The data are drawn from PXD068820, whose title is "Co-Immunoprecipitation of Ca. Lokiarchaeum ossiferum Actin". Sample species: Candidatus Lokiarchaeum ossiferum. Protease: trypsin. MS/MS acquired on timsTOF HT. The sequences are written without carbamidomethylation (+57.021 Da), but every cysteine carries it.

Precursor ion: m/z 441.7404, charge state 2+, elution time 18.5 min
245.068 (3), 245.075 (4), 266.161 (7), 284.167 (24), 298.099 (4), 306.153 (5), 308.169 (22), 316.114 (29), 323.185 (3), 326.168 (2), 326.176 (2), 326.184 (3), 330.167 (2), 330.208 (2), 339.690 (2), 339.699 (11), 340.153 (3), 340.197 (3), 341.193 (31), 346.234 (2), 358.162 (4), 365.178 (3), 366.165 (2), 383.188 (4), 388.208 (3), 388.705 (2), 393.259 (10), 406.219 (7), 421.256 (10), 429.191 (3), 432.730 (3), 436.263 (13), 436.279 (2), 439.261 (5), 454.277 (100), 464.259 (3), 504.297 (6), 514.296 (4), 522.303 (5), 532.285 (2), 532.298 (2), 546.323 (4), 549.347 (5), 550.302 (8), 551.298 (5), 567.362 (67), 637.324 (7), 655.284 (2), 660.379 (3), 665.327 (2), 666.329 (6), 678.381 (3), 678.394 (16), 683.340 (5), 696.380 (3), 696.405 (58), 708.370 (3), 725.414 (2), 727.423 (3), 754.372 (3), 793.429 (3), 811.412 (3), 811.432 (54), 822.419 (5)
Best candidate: ADEILGHK
Certainty: near certain, 99%
Modifications: none
Monoisotopic mass: 881.4607 Da
Precursor error: +6.3 ppm
Share of listed intensity explained: 65%
Bond coverage: 5 of 7
Order taken from the database: G6-K8
Peak identities: 341.193 (y(3)); 454.277 (y(4)); 567.362 (y(5)); 696.405 (y(6)); 811.432 (y(7)); 406.219 (y(7)(2+)); 316.114 (b(3)); 266.161 (y(2)-H2O); 323.185 (y(3)-H2O); 678.394 (y(6)-H2O); 339.699 (y(6)-H2O(2+)); 432.730 (precursor-H2O(2+)); 245.075 (internal-DE); 340.153 (internal-DEI-H2O); 358.162 (internal-DEI); 421.256 (internal-ILGH)